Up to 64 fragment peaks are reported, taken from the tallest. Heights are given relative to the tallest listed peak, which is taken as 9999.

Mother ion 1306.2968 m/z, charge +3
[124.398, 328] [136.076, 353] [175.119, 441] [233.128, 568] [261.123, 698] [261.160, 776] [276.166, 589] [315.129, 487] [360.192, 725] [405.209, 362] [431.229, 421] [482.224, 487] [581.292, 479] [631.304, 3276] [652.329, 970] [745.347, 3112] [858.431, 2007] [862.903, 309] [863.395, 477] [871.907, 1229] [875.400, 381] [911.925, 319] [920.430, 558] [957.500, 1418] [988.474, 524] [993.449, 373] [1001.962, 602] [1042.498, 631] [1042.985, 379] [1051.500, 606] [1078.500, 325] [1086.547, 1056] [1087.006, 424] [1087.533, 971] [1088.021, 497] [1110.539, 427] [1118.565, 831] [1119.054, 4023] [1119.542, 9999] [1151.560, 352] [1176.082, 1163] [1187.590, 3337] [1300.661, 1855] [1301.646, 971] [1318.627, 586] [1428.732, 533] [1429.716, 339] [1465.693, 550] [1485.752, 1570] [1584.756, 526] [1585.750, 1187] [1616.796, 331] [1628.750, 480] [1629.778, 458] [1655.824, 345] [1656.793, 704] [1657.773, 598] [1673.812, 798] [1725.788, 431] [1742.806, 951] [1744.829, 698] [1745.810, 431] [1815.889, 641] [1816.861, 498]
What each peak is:
  175.119 y1
  276.166 y2
  405.209 y3
  631.304 y5
  745.347 y6
  858.431 y7
  957.500 y8
  1086.547 y9
  1187.590 y10
  1300.661 y11
  1428.732 y12
  1485.752 y13
  1616.796 y14
  1673.812 y15
  1815.889 y17
  315.129 b3
  1318.627 b11
  1465.693 b12
  1628.750 b13
  1742.806 b14
  871.907 b14^2+
  920.430 b15^2+
  1001.962 b16^2+
  1051.500 b17^2+
  1087.006 b18^2+
  1656.793 y15-17
  652.329 b6-18
  1725.788 b14-17
  862.903 b14-18^2+
  863.395 b14-17^2+
  911.925 b15-17^2+
  993.449 b16-17^2+
  1042.498 b17-18^2+
  1042.985 b17-17^2+
  1078.500 b18-17^2+
  233.128 PY-28 internal
  261.123 PY internal
  360.192 PYV internal
  431.229 PYVA internal
  136.076 immonium Y
Candidates:
#1 QGELLEEYREAFYNPYVAAGMGQITEVINPEETR (confidence 99%)
Monoisotopic mass: 3915.8625 Da | Source protein: Carboxyl transferase (Amuc_0201, B2UM96) | Taxon: Akkermansia muciniphila | Neutral mass: 3915.869 Da

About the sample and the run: Material from Akkermansia muciniphila ATCC BAA-835 was analysed. Recorded for this sample: strain: MucT (ATCC BAA-835); material: cells; medium: basal medium; treatment: vehicle control; time: 21 h. Proteins were proteolysed with trypsin. Which instrument and fragmentation? Orbitrap Exploris 480 and HCD.